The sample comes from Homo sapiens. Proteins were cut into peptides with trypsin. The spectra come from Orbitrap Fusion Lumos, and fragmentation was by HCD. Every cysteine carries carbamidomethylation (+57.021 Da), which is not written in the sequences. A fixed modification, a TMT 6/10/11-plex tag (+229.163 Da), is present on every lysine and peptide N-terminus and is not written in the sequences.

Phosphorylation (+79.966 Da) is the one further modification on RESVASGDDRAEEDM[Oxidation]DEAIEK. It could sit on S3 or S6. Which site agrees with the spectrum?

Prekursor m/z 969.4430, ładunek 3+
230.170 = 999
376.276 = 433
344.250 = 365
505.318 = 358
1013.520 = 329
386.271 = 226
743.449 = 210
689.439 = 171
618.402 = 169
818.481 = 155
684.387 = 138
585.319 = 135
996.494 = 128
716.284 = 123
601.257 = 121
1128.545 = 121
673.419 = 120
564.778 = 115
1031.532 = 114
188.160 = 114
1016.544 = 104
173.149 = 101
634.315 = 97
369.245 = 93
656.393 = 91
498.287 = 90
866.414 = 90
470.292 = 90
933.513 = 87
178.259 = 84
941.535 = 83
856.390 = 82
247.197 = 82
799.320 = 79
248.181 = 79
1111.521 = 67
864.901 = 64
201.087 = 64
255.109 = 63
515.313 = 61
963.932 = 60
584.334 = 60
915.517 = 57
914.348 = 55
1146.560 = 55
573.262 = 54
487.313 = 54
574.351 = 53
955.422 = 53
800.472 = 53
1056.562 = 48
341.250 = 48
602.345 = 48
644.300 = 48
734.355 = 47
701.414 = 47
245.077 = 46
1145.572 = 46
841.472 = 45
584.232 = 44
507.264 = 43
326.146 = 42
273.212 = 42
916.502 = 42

A fit to b3 at 602.345 and b4 at 701.414 is obtained with S6 and not with S3. site: S6 | peptide: RESVAS[Phospho]GDDRAEEDM[Oxidation]DEAIEK.

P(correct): 0.99
Annotation:
230.170 whole tag
376.276 y1
505.318 y2
1013.520 b8-98
386.271 b1
689.439 y4
618.402 y3
818.481 y5
684.387 b4-17
585.319 b3-17
1128.545 b9-98
673.419 a4
564.778 b9-98^2
1016.544 y7-64
498.287 b2-17
933.513 y6
864.901 b14-98^2
201.087 internal-AE
515.313 b2
584.334 b3-18
574.351 a3
800.472 y5-18
602.345 b3
701.414 b4
245.077 internal-ED
841.472 b6-98
507.264 b8-98^2